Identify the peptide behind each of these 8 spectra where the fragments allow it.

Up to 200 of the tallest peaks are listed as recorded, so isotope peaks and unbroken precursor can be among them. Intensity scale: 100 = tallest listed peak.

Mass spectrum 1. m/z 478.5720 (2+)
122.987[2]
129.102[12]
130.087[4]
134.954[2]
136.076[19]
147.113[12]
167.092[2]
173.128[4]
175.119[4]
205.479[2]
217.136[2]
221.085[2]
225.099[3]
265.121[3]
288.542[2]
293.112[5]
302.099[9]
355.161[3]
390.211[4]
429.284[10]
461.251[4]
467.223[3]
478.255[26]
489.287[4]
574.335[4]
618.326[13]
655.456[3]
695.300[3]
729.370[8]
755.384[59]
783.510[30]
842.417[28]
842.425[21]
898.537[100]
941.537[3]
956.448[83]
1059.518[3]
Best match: no confident match

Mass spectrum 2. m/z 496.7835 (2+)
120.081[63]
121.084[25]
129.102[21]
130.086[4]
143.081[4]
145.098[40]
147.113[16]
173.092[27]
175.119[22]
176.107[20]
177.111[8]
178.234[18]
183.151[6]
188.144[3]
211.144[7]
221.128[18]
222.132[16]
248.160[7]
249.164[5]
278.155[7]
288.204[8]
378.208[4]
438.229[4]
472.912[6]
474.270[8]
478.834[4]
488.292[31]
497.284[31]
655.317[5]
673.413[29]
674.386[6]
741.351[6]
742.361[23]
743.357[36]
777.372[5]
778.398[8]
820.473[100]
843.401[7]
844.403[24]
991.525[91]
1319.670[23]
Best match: TAFGKPIMK (confidence 85%)
Fragment annotation: 120.081 -> immonium F; 129.102 -> y1-18; 130.086 -> y1-17; 145.098 -> a2; 147.113 -> y1; 173.092 -> b2; 183.151 -> internal PI-28; 211.144 -> internal PI; 278.155 -> y2; 488.292 -> y4; 673.413 -> y6; 820.473 -> y7

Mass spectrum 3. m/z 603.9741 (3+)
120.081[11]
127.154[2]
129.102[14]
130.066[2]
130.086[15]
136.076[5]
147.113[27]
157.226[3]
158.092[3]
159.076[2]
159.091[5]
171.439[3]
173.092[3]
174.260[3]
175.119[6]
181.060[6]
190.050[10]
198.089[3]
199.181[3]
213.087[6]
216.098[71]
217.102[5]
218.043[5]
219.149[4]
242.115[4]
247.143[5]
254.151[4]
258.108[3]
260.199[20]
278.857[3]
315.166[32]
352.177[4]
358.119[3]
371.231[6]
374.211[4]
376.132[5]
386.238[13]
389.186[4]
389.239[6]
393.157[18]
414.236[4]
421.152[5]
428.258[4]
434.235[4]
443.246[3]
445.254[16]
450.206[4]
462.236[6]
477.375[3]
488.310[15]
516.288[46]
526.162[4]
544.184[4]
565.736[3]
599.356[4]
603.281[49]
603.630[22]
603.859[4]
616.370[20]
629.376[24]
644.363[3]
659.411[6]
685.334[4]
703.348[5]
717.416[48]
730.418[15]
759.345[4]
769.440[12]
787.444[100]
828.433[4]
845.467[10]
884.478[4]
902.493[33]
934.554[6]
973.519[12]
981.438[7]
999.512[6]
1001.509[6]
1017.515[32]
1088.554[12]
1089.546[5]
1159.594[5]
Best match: no peptide assigned

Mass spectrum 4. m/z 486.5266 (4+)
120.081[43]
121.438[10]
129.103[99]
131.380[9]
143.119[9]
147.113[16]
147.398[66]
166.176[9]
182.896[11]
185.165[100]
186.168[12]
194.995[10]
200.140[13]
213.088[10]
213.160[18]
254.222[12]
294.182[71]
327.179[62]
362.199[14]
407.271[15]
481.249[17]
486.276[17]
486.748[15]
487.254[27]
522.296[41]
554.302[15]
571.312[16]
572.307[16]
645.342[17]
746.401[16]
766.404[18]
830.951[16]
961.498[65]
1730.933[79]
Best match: LVAKLEEKAPDQVDIFK (confidence 85%); else LVAKLEEKAPDQVEVFK (confidence 10%)
More than one peptide fits the precursor and some of the fragments.
Fragment annotation under the best match: 120.081 -> immonium F; 129.103 -> y1-18; 147.113 -> y1; 185.165 -> a2; 186.168 -> a2 iso1; 200.140 -> internal AK; 213.088 -> internal PD; 213.160 -> b2; 294.182 -> y2; 481.249 -> y8^2; 522.296 -> y4; 572.307 -> y10-17^2; 645.342 -> y11^2; 766.404 -> y13^2; 961.498 -> y8; 1730.933 -> y15

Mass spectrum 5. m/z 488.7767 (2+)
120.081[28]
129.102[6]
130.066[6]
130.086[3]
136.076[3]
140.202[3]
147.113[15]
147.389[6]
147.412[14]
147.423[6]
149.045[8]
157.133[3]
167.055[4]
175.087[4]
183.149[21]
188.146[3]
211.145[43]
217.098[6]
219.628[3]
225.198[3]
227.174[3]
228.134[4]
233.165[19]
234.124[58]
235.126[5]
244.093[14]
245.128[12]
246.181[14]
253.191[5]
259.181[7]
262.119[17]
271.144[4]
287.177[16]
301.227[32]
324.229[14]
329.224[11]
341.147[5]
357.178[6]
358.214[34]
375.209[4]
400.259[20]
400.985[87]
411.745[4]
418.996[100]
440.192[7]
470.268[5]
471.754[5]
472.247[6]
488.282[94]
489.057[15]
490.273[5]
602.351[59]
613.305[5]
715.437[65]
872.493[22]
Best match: NFLLNEVK (confidence 55%)
Fragment annotation: 120.081 -> immonium F; 129.102 -> y1-18; 130.086 -> y1-17; 147.113 -> y1; 234.124 -> a2; 235.126 -> a2 iso1; 246.181 -> y2; 262.119 -> b2; 357.178 -> internal LNE; 602.351 -> y5; 715.437 -> y6

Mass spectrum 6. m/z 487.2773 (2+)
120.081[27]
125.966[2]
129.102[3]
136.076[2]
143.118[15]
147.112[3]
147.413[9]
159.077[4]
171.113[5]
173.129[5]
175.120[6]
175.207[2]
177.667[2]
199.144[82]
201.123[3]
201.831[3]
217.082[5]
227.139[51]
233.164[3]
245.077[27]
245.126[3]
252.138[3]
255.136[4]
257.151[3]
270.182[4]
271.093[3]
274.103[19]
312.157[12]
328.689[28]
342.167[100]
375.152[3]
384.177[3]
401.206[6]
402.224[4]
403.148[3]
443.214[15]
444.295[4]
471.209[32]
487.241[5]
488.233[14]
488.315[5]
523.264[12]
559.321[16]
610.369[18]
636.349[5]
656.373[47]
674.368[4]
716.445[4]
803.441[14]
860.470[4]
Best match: not identified

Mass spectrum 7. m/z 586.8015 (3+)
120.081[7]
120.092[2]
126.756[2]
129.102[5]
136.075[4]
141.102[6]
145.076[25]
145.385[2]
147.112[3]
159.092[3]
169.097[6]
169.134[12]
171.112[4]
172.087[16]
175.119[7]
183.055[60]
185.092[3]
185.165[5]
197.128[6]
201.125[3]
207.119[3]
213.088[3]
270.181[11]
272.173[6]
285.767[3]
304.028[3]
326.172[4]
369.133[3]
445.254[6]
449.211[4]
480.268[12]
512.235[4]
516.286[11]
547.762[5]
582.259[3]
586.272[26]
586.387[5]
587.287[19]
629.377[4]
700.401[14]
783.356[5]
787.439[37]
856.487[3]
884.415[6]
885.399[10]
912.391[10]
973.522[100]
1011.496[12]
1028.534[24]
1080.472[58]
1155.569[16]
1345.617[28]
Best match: unidentified

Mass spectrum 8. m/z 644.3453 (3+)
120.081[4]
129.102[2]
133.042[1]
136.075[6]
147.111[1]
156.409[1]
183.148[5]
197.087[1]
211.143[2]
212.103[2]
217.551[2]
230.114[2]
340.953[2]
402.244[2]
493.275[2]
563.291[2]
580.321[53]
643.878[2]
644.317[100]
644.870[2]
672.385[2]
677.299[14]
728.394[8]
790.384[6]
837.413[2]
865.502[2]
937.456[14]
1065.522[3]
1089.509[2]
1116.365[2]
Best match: unidentified

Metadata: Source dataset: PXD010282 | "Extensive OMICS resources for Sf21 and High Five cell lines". Species in the dataset: Spodoptera frugiperda and Trichoplusia ni. The digest was prepared with trypsin. Multiply charged fragments may be listed at their singly charged m/z, since the data were charge-deconvoluted.